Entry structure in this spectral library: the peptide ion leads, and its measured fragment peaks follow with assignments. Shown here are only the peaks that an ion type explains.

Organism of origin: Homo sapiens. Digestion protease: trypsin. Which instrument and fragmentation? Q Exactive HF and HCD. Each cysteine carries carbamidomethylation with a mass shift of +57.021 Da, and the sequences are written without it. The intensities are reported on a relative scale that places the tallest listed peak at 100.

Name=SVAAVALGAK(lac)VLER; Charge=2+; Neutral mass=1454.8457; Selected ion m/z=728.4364
peak_mz	rel. int.	label
240.1342	9.8	b3-H2O
242.1501	44.0	int. VAA
258.1451	29.3	b3
329.1810	25.7	b4
428.2505	11.8	b5
481.2766	25.2	b6-H2O
499.2878	28.3	b6
516.3139	44.9	y4
669.3948	12.4	b8
716.4290	48.2	y5
719.4258	18.9	p-H2O++
740.4264	14.7	b9
787.4675	100.0	y6
922.5418	8.5	b10-H2O
957.5731	73.6	y8
$$$$
Certainty: 90%

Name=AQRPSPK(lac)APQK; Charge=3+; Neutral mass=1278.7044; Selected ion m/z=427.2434
peak_mz	rel. int.	label
200.1022	10.2	b2
226.1189	38.2	int. PQ
257.1609	11.2	y2-H2O
258.1445	13.5	y2-NH3
270.1828	8.9	int. PK(lac)-CO
270.6486	14.1	b5++
275.1732	12.2	y2
298.1776	17.3	int. PK(lac)
356.2047	35.4	b3
369.2133	27.4	int. PK(lac)A
370.7172	21.8	y6++
372.2250	100.0	y3
443.2638	47.7	y4
512.2937	16.8	a5
540.2876	42.3	b5
540.8130	17.9	y9++
596.3226	15.2	y10-NH3++
604.8412	17.7	y10++
643.3772	16.8	y5
740.4250	19.4	y6
837.4625	15.6	b7
$$$$
Certainty: 90%